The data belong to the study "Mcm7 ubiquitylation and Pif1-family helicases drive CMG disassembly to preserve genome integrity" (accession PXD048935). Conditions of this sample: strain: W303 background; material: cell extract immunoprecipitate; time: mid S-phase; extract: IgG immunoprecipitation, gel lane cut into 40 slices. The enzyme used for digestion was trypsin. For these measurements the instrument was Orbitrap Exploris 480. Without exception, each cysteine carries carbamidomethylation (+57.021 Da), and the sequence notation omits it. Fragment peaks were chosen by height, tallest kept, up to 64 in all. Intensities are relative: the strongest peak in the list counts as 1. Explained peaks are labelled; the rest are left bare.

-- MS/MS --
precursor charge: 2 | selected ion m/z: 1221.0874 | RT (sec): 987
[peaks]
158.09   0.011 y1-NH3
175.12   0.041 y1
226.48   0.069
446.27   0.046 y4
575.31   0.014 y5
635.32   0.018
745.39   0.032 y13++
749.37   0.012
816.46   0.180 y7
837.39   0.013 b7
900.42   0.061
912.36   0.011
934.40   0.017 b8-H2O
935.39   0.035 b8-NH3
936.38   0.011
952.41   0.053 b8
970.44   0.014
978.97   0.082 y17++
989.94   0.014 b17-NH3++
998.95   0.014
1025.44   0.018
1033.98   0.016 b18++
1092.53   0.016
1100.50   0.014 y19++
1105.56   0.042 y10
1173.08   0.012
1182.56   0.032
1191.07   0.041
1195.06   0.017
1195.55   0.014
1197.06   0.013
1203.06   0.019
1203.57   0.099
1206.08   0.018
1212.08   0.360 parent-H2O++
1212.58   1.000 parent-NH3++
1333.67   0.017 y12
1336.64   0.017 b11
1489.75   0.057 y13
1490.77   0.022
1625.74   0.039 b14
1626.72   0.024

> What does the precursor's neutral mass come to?
It is 2440.160 Da, since (m/z − 1.00728) × 2 gives that value.

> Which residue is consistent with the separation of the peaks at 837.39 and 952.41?
The observed gap, 115.02, agrees with the residue mass of aspartate (D), 115.03.

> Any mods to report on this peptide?
None to report.

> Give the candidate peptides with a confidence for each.
QINEHSQDRVESSDIQEALSR (0.99)

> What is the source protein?
DNA replication licensing factor MCM4 (MCM4, P30665), residues 889 to 909.

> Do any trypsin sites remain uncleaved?
Count: 1. Location: after R9.

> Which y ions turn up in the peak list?
y1, y4, y5, y7, y10, y12, y13, y17 and y19.